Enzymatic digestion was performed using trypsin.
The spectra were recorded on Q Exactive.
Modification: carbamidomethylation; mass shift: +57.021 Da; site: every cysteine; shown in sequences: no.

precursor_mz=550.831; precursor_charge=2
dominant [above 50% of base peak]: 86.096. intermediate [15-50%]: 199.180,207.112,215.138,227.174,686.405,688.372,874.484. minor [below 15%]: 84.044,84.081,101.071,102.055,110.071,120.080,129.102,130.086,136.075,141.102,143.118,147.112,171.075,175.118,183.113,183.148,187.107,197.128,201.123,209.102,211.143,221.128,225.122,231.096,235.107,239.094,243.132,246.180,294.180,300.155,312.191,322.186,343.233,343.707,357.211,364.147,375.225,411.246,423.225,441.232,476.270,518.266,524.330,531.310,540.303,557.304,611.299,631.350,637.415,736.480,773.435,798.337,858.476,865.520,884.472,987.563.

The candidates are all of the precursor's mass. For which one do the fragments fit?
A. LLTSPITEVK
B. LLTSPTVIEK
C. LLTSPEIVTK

A, peptide LLTSPITEVK. Matched b and y ion counts: 10 for A, 7 for B and 7 for C.

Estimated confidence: 99%
Annotated peaks:
- imm L/I, 86.096
- a(2), 199.180
- y(8), 874.484
- y(6), 686.405
- internal-LT, 215.138
- b(2), 227.174
- y(1)-H2O, 129.102
- y(4), 476.270
- imm K-NH3, 84.081
- y(1), 147.112
- y(7), 773.435
- internal-PITE, 441.232
- imm E-H2O, 84.044
- y(2), 246.180
- internal-LT-H2O, 197.128
- imm E, 102.055
- y(6)++, 343.707
- internal-PI-CO, 183.148
- y(1)-NH3, 130.086
- internal-TE, 231.096
- internal-PITEV, 540.303
- internal-PIT-H2O, 294.180
- internal-PI, 211.143
- y(9), 987.563
- internal-PIT, 312.191
- y(3)-H2O, 357.211
- y(3), 375.225